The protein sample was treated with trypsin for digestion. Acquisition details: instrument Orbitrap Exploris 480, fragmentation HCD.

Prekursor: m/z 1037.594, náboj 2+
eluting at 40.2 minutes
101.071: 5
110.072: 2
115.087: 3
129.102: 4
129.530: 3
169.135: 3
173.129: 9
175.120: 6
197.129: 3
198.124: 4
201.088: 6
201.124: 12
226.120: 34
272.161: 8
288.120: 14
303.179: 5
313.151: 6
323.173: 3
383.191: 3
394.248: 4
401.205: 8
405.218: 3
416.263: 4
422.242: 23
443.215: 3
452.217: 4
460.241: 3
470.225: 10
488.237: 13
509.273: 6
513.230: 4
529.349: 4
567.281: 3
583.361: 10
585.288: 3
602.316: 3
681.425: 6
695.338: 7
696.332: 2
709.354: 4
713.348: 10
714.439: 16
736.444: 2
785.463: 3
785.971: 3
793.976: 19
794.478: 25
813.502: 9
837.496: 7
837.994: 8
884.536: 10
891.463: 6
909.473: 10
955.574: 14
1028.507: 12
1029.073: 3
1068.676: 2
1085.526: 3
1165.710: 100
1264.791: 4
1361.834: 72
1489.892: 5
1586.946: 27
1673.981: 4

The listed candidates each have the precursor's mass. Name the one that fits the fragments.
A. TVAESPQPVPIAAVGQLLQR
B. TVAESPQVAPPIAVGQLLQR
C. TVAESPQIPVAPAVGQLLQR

Which one? A, TVAESPQPVPIAAVGQLLQR. b and y ions with a match: 24 for A, 20 for B and 20 for C.

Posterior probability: 99%
Peak annotations: 1165.710: y11 | 1361.834: y13 | 226.120: int PQ | 1586.946: y15 | 794.478: y15++ isotope | 422.242: int PQPV | 793.976: y15++ | 955.574: y9 | 288.120: int AES | 488.237: b5 | 201.124: b2 | 713.348: b7 | 470.225: b5-H2O | 583.361: y11++ | 884.536: y8 | 909.473: b9 | 813.502: y7 | 173.129: a2 | 272.161: b3 | 837.994: y16++ isotope | 401.205: b4 | 695.338: b7-H2O | 837.496: y16++ | 201.088: int AE | 175.120: y1 | 891.463: b9-H2O | 681.425: y13++ | 313.151: int SPQ | 303.179: y2 | 1489.892: y14 | 101.071: immonium Q | 416.263: y3 | 1673.981: y16 | 1264.791: y12 | 198.124: int PQ-CO | 529.349: y4 | 460.241: a5 | 785.971: y15-NH3++ isotope | 567.281: b6-H2O | 1029.073: precursor-NH3++ | 785.463: y15-NH3++ | 323.173: int PQP | 585.288: b6 | 169.135: int PV-CO | 197.129: int PV | 383.191: b4-H2O